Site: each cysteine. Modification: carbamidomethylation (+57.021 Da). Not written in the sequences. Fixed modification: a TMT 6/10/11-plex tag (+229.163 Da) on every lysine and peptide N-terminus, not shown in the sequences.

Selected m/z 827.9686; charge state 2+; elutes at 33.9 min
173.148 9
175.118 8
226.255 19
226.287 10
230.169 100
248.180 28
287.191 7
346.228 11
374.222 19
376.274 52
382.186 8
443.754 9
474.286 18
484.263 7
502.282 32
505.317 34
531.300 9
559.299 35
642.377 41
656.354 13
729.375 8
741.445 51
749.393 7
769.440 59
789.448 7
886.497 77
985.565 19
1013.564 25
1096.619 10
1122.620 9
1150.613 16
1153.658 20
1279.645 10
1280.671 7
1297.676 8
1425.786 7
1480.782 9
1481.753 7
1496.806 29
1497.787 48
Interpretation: GSQGPLPFHEK
Confidence: 99%
Also possible: none
Precursor error: -1.1 ppm
Backbone bonds with an ion: 10 of 10
Taxon: Homo sapiens
Precursor neutral mass: 1653.923 Da
Residues the ladder does not order: none
Fragment matches:
230.169  tag ion
886.497  y5
769.440  b6
376.274  y1
741.445  a6
642.377  y3
559.299  b4
505.317  y2
502.282  b3
1013.564  b8
1153.658  y8
374.222  b2
985.565  a8
474.286  a3
1150.613  b9
656.354  b5
346.228  a2
1096.619  y7
1279.645  b10
443.754  y5²⁺
1122.620  a9
382.186  internal PFH
287.191  b1
789.448  y4

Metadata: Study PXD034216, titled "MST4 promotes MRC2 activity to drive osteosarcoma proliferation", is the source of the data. Sample origin: Homo sapiens. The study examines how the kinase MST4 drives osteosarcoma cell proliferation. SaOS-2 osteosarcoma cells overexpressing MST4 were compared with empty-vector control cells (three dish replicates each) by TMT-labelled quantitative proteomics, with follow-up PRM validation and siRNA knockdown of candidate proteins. Recorded for this sample: strain: SaOS-2; material: osteosarcoma cells; tmt mix: MST4 overexpression and empty vector control, three replicates each. The digest was prepared with trypsin. The instrument was Orbitrap Fusion, and the fragmentation method was HCD.